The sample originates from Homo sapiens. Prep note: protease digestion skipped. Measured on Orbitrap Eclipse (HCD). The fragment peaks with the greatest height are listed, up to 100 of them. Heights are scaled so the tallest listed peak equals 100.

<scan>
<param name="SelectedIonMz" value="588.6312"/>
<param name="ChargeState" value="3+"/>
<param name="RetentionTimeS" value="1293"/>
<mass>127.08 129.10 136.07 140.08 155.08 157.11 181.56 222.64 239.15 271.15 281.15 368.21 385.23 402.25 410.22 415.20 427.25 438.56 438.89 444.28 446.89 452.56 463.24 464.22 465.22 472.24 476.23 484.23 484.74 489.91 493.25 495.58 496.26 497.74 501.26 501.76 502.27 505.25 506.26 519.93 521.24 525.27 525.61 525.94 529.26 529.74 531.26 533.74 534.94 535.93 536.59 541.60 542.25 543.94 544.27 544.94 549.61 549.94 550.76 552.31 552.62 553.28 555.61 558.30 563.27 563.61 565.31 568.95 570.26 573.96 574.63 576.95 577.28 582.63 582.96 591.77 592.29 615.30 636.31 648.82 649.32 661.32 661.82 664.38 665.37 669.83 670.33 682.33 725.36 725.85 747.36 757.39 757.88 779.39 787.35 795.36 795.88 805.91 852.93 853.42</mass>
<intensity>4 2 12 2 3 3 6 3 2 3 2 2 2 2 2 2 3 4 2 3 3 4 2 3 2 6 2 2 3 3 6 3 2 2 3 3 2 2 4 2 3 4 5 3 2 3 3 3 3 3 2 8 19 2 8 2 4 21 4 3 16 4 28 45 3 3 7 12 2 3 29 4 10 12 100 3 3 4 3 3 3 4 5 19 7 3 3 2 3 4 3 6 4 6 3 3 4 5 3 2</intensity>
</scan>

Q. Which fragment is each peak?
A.
ion	m/z
y2 +YV	281.15
y4 +RQ	565.31
y5 +V	664.38
y6 +D	779.39
y8++ +NR	525.27
b2 +RN	271.15
b3 +R	427.25
b6++ +C(+57.02)QN	415.20
b7++ +R	493.25
b8++ +D	550.76
y12-NH3++	795.88
b3-NH3	410.22
b4-NH3	570.26
b7-NH3++	484.74
b8-NH3++	542.25
b9-NH3++	591.77
b10-NH3++	669.83
prec-H2O+++	582.63
prec-NH3+++	582.96
immonium Y	136.07
b10-NH3++ iso1	670.33

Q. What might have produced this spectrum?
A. RNRC(+57.02)QNRDVRQYV (prob. 99%)

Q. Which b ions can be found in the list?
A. b2, b3, b6, b7 and b8.